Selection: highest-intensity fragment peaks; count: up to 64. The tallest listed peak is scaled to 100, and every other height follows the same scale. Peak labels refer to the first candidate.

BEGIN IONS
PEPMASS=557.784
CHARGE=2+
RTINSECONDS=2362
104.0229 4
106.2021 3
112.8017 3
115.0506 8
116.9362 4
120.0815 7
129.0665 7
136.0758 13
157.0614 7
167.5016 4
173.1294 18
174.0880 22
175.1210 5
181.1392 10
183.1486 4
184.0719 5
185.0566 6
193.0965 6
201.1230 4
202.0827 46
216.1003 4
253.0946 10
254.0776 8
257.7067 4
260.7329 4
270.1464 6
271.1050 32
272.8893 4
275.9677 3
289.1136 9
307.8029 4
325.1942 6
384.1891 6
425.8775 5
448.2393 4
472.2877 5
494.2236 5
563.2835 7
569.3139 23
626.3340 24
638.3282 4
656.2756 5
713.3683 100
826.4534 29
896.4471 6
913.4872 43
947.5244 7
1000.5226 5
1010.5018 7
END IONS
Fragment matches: 181.1392: y(1) | 325.1942: y(3) | 569.3139: y(5) | 626.3340: y(6) | 713.3683: y(7) | 826.4534: y(8) | 913.4872: y(9) | 1000.5226: y(10) | 202.0827: b(2) | 289.1136: b(3) | 896.4471: y(9)-NH3 | 448.2393: y(9)-H2O²⁺ | 184.0719: b(2)-H2O | 185.0566: b(2)-NH3 | 271.1050: b(3)-H2O | 384.1891: b(4)-H2O | 174.0880: a(2) | 173.1294: internal SI-CO | 201.1230: internal SI | 120.0815: immonium F
Assignment: NSSISGPFGSR[Label:13C(6)] (almost certain)
Modified residues: a heavy SILAC label on R11; Formula: C40[13C]6H73N15O17; Intensity explained: 72%; Bond coverage: 8 of 10; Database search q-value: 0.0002; Source protein: Periodic tryptophan protein 1 homolog (PWP1, Q13610); Taxon: Homo sapiens; Stretches of unproven order: P7-F8, G9-S10

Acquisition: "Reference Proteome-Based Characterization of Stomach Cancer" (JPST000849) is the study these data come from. The sample was sourced from Homo sapiens. Sample conditions: strain: MKN-74; material: cells; health: stomach cancer; fraction: fraction 7. Enzyme used for proteolysis: trypsin. How were the spectra acquired? On Q Exactive, using HCD.